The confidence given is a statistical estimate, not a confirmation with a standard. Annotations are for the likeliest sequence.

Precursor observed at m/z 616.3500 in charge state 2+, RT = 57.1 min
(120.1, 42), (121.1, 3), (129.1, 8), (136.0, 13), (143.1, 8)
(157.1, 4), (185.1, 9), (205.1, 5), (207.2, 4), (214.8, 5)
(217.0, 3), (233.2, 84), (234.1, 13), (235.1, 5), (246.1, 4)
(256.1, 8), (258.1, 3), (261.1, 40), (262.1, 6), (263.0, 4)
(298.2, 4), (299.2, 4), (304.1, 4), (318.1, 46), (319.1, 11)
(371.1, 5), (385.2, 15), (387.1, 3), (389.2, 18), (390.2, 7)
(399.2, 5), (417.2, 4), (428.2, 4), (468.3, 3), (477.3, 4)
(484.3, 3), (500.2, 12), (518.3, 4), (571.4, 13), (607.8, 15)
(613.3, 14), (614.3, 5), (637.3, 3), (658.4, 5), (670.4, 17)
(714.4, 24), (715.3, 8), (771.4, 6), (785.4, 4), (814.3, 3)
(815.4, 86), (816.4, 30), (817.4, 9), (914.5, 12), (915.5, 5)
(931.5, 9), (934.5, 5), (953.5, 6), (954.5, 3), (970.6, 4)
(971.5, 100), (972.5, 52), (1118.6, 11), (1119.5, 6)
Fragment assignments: imm F 120.1, y(1) 185.1, a(2) 233.2, b(2) 261.1, y(2) 298.2, b(3) 318.1, y(3) 385.2, a(4) 389.2, b(4)-18 399.2, b(4) 417.2, y(4) 500.2, b(5) 518.3, y(5) 613.3, y(5) iso1 614.3, y(6) 714.4, y(6) iso1 715.3, y(7) 815.4, y(7) iso1 816.4, y(8) 914.5, y(8) iso1 915.5, b(9) 934.5, y(9)-18 953.5, y(9) 971.5, y(9) iso1 972.5, y(10) 1118.6, y(10) iso1 1119.5
Candidate sequences: {"LFGVTTLDSIR(+10)": "confident, 99%"}
Molecular formula: C49[13C]6H92N10[15N]4O17; Calculated monoisotopic mass: 1230.6848 Da; Precursor error: +0.6 ppm; Explained intensity: 73%; Bond coverage: 10 of 10; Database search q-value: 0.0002; Species: Saccharomyces cerevisiae; Measured neutral mass: 1230.685 Da; Order not shown by the fragments: none

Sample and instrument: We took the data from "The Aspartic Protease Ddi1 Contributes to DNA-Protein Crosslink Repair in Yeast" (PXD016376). Sample organism: Saccharomyces cerevisiae. Experimental condition: material: chromatin fraction. Digestion protease: trypsin. Acquired on Orbitrap Fusion with HCD. Fragment masses are of low resolution, good to about 0.5 m/z.